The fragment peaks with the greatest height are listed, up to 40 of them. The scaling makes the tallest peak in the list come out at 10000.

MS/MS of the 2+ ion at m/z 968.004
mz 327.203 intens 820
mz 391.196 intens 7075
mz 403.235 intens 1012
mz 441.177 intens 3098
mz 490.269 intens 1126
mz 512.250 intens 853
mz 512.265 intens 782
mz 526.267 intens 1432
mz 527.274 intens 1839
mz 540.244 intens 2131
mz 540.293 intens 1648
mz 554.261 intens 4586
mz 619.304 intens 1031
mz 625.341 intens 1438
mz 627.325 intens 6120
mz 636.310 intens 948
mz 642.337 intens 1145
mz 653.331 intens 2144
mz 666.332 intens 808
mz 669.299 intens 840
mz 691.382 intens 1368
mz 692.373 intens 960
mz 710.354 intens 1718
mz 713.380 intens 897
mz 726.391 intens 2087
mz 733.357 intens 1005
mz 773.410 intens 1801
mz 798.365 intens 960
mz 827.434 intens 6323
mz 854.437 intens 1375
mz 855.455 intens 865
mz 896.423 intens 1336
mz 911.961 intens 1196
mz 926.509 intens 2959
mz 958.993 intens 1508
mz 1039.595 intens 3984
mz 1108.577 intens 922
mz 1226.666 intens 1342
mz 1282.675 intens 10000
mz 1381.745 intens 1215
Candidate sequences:
1) INYYVGGEIVTVSHLDR [almost certain, 99%]
Mods: none; Calculated mass: 1933.9898 Da; Matched intensity: 78%; Bonds covered: 12 of 16; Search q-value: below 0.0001; Precursor neutral mass: 1933.993 Da
Fragment matches: 391.196 b3 | 403.235 y3 | 441.177 int NYY | 526.267 a4 | 540.244 int NYYV | 540.293 y4 | 554.261 b4 | 625.341 a5 | 627.325 y5 | 636.310 b5-NH3 | 653.331 b5 | 691.382 y13++ | 710.354 b6 | 726.391 y6 | 827.434 y7 | 854.437 y15++ | 896.423 b8 | 926.509 y8 | 958.993 precursor-H2O++ | 1039.595 y9 | 1108.577 b10 | 1282.675 y12 | 1381.745 y13

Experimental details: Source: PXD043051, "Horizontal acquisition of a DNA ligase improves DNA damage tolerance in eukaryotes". The specimen is from Adineta vaga. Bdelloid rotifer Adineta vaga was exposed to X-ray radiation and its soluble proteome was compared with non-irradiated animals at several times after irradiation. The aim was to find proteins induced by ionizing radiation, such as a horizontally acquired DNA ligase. Recorded for this sample: material: whole animal soluble protein extract. The proteins were cleaved with trypsin. These spectra were measured on timsTOF Pro.